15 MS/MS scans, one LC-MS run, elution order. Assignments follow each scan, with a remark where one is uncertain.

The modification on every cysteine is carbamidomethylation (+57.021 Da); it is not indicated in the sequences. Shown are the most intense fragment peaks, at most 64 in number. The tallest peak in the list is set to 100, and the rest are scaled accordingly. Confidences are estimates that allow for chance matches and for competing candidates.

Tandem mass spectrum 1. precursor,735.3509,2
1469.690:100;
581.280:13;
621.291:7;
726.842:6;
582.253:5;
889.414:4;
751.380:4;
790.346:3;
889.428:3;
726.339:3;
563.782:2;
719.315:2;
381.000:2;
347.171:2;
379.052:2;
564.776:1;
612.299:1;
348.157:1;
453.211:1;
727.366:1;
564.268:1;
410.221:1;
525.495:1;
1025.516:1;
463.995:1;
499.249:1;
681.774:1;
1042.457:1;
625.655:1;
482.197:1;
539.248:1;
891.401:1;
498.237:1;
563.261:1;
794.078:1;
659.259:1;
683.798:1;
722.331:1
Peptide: IDDHTHAVPHGDR - 99%
Fragment assignments: 1469.690 [prec]; 581.280 [y5]; 621.291 [y11²⁺]; 726.842 [prec-NH3²⁺]; 582.253 [b5]; 889.414 [b8]; 751.380 [y7]; 790.346 [b7]; 726.339 [prec-H2O²⁺]; 563.782 [y10²⁺]; 719.315 [b6]; 347.171 [y3]; 563.261 [y5-H2O]

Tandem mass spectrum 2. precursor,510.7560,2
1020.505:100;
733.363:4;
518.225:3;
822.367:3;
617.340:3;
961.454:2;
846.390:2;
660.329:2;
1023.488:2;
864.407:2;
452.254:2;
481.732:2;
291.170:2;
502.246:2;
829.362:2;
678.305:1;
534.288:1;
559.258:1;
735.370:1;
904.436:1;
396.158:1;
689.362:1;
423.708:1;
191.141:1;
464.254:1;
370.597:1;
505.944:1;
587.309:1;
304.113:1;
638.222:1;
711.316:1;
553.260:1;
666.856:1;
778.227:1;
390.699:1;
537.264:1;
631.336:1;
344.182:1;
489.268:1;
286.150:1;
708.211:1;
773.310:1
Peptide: RMPFQADR - 90%
Fragment assignments: 1020.505 [prec]; 733.363 [y6]; 846.390 [b7]; 660.329 [b5]; 864.407 [y7]; 502.246 [prec-NH3²⁺]; 829.362 [b7-NH3]; 423.708 [b7²⁺]

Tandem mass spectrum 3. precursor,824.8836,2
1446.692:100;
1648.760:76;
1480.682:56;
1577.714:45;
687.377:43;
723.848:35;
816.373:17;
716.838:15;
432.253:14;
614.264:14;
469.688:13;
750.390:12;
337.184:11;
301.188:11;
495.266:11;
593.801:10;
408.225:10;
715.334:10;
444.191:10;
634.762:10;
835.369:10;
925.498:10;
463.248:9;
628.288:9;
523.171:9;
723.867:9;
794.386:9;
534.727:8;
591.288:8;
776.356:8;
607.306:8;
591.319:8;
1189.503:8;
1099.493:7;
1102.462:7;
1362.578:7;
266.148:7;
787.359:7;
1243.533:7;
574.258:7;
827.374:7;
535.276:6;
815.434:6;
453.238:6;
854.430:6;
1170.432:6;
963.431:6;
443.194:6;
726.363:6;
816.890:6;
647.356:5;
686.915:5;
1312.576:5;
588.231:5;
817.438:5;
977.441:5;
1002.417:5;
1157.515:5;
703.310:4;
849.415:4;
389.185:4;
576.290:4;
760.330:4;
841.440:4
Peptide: APPAASGGDDYNASSIR - 90%
Fragment assignments: 1648.760 [prec]; 1480.682 [y15]; 1577.714 [y16]; 816.373 [prec-NH3²⁺]; 337.184 [b4]; 495.266 [b6]; 408.225 [b5]; 591.288 [b8-H2O]; 266.148 [b3]; 647.356 [y6]; 1312.576 [y13]; 1002.417 [b11]

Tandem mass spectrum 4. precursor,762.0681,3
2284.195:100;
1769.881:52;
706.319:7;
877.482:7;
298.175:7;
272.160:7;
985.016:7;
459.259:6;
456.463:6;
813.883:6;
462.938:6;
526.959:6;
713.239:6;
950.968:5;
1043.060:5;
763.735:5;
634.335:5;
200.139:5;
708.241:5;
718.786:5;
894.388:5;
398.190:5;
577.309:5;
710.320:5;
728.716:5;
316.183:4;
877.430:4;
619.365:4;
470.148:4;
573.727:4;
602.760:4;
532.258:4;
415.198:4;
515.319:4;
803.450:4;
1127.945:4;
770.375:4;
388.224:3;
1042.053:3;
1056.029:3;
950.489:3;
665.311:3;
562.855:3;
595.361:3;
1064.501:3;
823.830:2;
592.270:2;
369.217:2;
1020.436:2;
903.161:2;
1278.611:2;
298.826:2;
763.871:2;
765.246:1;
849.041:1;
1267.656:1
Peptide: TTIAKPAVRPANPNFSSGPCAK - 60%
Fragment assignments: 2284.195 [prec]; 1769.881 [y17]; 706.319 [y7]; 298.175 [b3-H2O]; 985.016 [y19²⁺]; 200.139 [y2-H2O]; 316.183 [b3]; 532.258 [y5]; 515.319 [b5]; 665.311 [y13-NH3²⁺]; 1064.501 [y10]; 369.217 [b4-H2O]

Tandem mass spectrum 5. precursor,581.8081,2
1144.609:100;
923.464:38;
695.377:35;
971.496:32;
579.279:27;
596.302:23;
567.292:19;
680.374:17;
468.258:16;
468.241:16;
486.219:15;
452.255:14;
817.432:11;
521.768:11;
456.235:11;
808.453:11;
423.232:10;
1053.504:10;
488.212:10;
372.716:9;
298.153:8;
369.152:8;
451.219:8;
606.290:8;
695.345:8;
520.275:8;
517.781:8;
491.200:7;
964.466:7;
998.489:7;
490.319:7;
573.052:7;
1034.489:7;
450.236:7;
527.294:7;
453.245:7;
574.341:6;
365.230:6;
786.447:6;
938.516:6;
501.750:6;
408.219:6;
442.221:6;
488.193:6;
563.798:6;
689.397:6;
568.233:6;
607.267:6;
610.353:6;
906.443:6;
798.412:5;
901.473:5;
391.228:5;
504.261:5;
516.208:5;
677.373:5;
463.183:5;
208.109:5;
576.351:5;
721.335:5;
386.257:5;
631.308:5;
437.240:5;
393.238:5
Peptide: QPELVQYSAK - 99%
Fragment assignments: 695.377 [b6]; 579.279 [y5-NH3]; 596.302 [y5]; 468.241 [b4]; 808.453 [y7]; 451.219 [b4-NH3]; 517.781 [y9²⁺]; 998.489 [b9-H2O]; 450.236 [b4-H2O]; 677.373 [b6-H2O]; 208.109 [b2-H2O]

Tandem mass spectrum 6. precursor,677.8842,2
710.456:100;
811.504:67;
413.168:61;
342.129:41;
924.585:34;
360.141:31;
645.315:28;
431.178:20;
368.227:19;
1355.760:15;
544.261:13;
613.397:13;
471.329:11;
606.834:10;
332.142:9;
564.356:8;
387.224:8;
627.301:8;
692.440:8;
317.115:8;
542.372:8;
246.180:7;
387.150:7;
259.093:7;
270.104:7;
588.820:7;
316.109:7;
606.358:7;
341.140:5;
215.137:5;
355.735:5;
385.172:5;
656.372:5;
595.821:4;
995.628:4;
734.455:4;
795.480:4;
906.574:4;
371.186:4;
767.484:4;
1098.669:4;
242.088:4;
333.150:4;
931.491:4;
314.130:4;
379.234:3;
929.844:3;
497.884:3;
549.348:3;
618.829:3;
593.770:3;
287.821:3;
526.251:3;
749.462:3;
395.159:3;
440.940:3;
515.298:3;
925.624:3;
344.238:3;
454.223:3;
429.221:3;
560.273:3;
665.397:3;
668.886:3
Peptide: [+42.0106]-TDTALTPAAKPVK - 99%
Fragment assignments: 710.456 [y7]; 811.504 [y8]; 413.168 [b4-H2O]; 342.129 [b3-H2O]; 924.585 [y9]; 360.141 [b3]; 645.315 [b6]; 431.178 [b4]; 368.227 [internal PAAK]; 544.261 [b5]; 613.397 [y6]; 471.329 [y4]; 332.142 [a3]; 387.224 [internal TALT]; 627.301 [b6-H2O]; 542.372 [y5]; 246.180 [y2]; 259.093 [b2]; 606.358 [y12²⁺]; 215.137 [internal LT]; 355.735 [y7²⁺]; 595.821 [b12-H2O²⁺]; 995.628 [y10]; 906.574 [y9-H2O]; 526.251 [b5-H2O]; 668.886 [prec-H2O²⁺]

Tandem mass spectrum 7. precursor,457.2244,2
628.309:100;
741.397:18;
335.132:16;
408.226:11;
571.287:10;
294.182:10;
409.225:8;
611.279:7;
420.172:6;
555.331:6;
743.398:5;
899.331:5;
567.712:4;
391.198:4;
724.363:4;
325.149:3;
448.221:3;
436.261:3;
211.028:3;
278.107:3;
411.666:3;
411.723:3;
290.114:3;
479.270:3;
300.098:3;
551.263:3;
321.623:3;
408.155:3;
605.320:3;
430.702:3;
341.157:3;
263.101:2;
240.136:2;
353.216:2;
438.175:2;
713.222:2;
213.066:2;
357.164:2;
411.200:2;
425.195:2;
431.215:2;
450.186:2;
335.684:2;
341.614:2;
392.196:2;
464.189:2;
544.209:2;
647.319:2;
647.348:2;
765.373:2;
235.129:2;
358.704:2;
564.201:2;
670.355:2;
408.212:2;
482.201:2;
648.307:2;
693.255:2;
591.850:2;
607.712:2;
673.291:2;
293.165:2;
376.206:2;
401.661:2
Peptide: GDIGYNFK - 99%
Fragment assignments: 628.309 [y5]; 741.397 [y6]; 408.226 [y3]; 571.287 [y4]; 294.182 [y2]; 611.279 [y5-NH3]; 391.198 [y3-NH3]; 724.363 [y6-NH3]; 325.149 [b4-H2O]; 448.221 [prec-H2O²⁺]

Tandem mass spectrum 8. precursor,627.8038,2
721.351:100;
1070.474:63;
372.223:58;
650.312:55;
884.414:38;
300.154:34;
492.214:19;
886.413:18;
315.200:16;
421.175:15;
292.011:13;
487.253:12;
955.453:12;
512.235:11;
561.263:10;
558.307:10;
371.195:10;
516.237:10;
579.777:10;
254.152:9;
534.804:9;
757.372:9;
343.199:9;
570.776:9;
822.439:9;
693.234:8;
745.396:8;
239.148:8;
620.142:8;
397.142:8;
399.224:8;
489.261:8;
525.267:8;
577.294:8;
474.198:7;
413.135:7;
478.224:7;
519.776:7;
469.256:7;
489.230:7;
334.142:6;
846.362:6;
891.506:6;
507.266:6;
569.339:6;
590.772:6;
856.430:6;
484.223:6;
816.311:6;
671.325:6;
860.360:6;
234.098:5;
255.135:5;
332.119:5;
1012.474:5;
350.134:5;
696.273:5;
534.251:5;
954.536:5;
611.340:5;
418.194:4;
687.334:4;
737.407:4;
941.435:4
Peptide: AIDAYAYDPQK - 99%
Fragment assignments: 721.351 [y6]; 1070.474 [y9]; 372.223 [y3]; 650.312 [y5]; 884.414 [y7]; 300.154 [b3]; 487.253 [y4]; 955.453 [y8]; 371.195 [b4]; 516.237 [b5-H2O]; 343.199 [a4]; 478.224 [y8²⁺]; 350.134 [internal DAY]; 534.251 [b5]
Likely interfering peptide: ADDPLWKDPAK (2+), giving 315.200 [y3]; 512.235 [b5]; 941.435 [b8]; 954.536 [y8]

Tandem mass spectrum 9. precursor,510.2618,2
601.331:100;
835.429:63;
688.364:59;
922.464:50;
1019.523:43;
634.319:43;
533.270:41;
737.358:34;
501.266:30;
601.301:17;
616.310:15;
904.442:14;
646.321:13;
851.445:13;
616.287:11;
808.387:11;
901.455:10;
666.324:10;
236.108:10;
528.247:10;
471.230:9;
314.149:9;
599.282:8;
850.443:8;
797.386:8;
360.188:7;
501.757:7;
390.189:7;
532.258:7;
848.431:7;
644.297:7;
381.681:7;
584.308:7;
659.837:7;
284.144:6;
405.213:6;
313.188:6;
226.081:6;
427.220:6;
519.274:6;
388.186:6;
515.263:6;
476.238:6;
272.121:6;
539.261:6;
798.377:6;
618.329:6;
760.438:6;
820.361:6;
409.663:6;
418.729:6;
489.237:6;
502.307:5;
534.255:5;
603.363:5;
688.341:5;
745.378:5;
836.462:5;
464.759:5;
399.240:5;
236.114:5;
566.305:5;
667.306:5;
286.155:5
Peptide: PSFSPSLER - 99%
Fragment assignments: 601.331 [y5]; 835.429 [y7]; 688.364 [y6]; 922.464 [y8]; 501.266 [prec-H2O²⁺]; 904.442 [y8-H2O]; 314.149 [b3-H2O]; 501.757 [prec-NH3²⁺]; 584.308 [y5-NH3]; 427.220 [internal PSLE]; 399.240 [y3-H2O]; 286.155 [y2-H2O]

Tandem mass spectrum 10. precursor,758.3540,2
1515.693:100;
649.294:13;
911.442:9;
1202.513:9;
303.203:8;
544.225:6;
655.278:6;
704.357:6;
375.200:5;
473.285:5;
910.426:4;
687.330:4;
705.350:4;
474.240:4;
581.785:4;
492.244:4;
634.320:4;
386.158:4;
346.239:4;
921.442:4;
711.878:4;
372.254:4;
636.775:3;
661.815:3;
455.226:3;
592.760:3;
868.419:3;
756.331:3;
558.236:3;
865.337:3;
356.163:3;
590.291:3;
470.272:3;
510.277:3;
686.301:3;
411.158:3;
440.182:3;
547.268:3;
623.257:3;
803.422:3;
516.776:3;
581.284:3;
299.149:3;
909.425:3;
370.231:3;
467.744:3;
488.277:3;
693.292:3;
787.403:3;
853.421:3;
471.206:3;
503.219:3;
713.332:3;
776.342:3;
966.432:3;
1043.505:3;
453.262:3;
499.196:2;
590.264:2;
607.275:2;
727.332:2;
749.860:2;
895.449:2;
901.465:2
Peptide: KSFEDGFTDADGVK - 90%
Fragment assignments: 1515.693 [prec]; 303.203 [y3]; 687.330 [y7-H2O]; 705.350 [y7]; 474.240 [b4-H2O]; 492.244 [b4]; 455.226 [y9²⁺]; 909.425 [y9]; 607.275 [b5]

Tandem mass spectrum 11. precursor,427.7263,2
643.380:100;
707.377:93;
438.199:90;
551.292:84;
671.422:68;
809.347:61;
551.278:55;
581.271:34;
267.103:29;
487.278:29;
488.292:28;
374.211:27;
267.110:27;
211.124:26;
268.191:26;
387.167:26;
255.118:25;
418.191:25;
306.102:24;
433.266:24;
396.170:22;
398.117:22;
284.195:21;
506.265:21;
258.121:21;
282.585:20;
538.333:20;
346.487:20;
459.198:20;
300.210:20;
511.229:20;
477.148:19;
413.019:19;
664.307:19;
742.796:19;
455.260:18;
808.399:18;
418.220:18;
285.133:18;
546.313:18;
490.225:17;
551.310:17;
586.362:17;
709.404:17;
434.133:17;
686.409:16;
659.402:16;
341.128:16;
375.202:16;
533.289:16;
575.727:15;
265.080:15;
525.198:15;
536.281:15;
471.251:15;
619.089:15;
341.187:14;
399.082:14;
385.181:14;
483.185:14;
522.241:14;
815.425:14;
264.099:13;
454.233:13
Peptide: FGVIGM[+15.9949]SK - 90%
Fragment assignments: 643.380 [y7-CH4SO]; 707.377 [y7]; 438.199 [y4]; 551.292 [y5]

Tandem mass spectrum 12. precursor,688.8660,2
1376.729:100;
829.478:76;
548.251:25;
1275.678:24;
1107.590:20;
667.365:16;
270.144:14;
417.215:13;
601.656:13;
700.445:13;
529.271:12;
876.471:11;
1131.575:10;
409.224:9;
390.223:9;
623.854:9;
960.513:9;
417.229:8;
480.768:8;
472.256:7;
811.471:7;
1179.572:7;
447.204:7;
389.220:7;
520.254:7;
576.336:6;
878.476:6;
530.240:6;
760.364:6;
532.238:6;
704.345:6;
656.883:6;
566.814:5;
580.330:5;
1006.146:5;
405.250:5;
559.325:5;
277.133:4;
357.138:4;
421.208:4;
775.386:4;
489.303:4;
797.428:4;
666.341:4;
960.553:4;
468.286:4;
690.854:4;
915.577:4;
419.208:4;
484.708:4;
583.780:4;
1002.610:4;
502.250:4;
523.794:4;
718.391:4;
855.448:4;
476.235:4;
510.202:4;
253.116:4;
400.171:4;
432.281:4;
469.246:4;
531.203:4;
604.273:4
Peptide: TPAFMPVGTAGTVK - 90%
Fragment assignments: 1376.729 [prec]; 829.478 [y9]; 548.251 [b5]; 1275.678 [y13]; 1107.590 [y11]; 270.144 [b3]; 417.215 [b4]; 960.513 [y10]; 480.768 [y10²⁺]; 472.256 [y10-NH3²⁺]; 811.471 [y9-H2O]; 447.204 [internal PAFM]; 389.220 [a4]; 576.336 [y6]; 530.240 [b5-H2O]

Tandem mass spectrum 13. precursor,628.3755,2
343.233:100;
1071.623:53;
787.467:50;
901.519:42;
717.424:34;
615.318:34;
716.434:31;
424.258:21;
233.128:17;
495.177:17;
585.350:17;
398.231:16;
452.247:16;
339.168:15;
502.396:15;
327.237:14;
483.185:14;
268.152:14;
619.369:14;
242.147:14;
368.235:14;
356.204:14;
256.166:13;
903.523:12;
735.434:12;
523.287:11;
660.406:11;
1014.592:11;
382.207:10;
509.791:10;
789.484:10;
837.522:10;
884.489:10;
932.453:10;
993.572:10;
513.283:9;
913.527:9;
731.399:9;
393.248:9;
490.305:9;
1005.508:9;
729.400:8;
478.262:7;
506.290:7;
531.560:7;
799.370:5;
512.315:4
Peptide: ALGLNAPIYPVK - 99%
Fragment assignments: 343.233 [y3]; 1071.623 [y10]; 787.467 [y7]; 901.519 [y8]; 716.434 [y6]; 452.247 [b5-NH3]; 619.369 [prec-H2O²⁺]; 242.147 [b3]; 523.287 [b6-NH3]; 1014.592 [y9]; 884.489 [y8-NH3]; 913.527 [b9]; 506.290 [y4]

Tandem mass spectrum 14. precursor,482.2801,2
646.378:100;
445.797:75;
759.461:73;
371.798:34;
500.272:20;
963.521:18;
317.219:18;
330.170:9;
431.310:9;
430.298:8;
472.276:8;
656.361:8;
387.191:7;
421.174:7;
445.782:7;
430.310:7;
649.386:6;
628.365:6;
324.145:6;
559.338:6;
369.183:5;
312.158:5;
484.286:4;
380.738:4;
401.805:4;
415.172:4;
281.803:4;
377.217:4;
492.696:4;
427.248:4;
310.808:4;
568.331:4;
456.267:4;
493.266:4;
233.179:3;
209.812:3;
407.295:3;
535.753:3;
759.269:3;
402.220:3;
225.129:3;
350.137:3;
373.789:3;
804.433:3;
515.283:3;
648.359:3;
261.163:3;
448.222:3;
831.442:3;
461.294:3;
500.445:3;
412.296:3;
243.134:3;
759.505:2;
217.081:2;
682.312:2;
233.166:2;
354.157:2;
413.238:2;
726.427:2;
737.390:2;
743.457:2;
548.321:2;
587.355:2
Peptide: GFLSEIGIK - 99%
Fragment assignments: 646.378 [y6]; 759.461 [y7]; 317.219 [y3]; 430.298 [y4]; 628.365 [y6-H2O]; 413.238 [internal EIGI]

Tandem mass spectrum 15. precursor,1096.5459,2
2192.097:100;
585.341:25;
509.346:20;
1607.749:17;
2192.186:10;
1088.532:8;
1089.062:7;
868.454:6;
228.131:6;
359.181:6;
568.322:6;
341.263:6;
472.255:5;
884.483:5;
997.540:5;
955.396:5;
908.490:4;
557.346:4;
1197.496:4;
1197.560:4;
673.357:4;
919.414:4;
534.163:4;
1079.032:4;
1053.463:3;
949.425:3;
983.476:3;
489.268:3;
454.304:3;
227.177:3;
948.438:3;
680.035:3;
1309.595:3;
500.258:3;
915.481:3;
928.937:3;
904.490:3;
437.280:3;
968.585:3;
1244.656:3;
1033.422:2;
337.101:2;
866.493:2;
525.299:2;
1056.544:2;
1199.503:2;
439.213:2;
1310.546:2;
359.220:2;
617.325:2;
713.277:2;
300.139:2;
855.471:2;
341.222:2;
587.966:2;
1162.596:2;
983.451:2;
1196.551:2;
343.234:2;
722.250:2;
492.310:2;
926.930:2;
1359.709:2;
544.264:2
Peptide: IILNMPSNITFDTDQDQVK - 99%
Fragment assignments: 2192.097 [prec]; 585.341 [b5]; 1607.749 [y14]; 568.322 [b5-NH3]; 983.476 [y17²⁺]; 489.268 [y4]; 454.304 [b4]; 227.177 [b2]; 948.438 [y8]; 437.280 [b4-NH3]; 1244.656 [b11]; 617.325 [y5]; 341.222 [internal ILN]; 1196.551 [y10]; 926.930 [y16²⁺]; 1359.709 [b12]

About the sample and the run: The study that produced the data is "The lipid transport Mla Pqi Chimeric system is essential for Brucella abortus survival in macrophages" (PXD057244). Source species: Brucella abortus. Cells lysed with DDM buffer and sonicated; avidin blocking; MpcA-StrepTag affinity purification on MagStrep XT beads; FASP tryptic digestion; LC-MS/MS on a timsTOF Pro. The peptides come from proteins digested with trypsin. For these measurements the instrument was timsTOF Pro.